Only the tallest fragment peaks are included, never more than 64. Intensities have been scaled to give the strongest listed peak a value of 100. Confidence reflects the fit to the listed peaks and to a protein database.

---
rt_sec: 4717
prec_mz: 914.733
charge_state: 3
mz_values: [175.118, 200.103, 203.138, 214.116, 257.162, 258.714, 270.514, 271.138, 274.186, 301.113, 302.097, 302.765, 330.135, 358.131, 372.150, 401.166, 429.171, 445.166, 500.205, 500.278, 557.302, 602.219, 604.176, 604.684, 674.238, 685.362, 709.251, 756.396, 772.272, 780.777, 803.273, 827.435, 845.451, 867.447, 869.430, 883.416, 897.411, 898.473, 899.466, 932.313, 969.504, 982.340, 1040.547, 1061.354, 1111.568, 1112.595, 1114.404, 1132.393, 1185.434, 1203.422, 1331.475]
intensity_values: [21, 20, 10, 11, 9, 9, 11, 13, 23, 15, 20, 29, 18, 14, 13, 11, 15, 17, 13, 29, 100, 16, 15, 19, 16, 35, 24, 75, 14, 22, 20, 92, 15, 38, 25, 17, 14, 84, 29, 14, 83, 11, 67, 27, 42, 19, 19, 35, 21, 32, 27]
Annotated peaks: y(1)+ = 175.118, y(2)+ = 274.186, y(4)+ = 500.278, y(5)+ = 557.302, y(6)+ = 685.362, y(7)+ = 756.396, y(8)+ = 827.435, y(9)+ = 898.473, y(10)+ = 969.504, y(11)+ = 1040.547, y(12)+ = 1111.568, b(5)+ = 330.135, b(6)+ = 445.166, b(9)+ = 674.238, b(10)+ = 803.273, b(11)+ = 932.313, b(12)+ = 1061.354, b(13)+ = 1132.393, b(14)+ = 1203.422, b(15)+ = 1331.475, y(2)-NH3+ = 257.162, y(20)-NH3++ = 897.411, b(13)-H2O+ = 1114.404, b(14)-H2O+ = 1185.434, int(AQ) = 200.103, int(AAA) = 214.116, int(AAQ) = 271.138, int(QGD) = 301.113, int(GDE) = 302.097, int(QGDG) = 358.131, int(AQGD) = 372.150, int(EEAA) = 401.166
Candidates:
1. SGGGADGGDEEEAAQGDGAAAAAAAQGPEVR (confidence 99%)
Protein: RNA helicase (CHLRE_12g520150v5, A0A2K3D408) | Organism: Chlamydomonas reinhardtii | Observed mass: 2741.177 Da | Residues whose order the peaks leave open: S1-A5, G7-D9, G16-A19, P28-E29

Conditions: Sample from Chlamydomonas reinhardtii. Recorded for this sample: material: cells; extract: N-terminal peptides enriched by strong cation exchange; mix: wild type (light label) and metacaspase mutant (heavy label). Proteolysis: trypsin. Spectra were acquired by HCD fragmentation; the instrument was Q Exactive HF.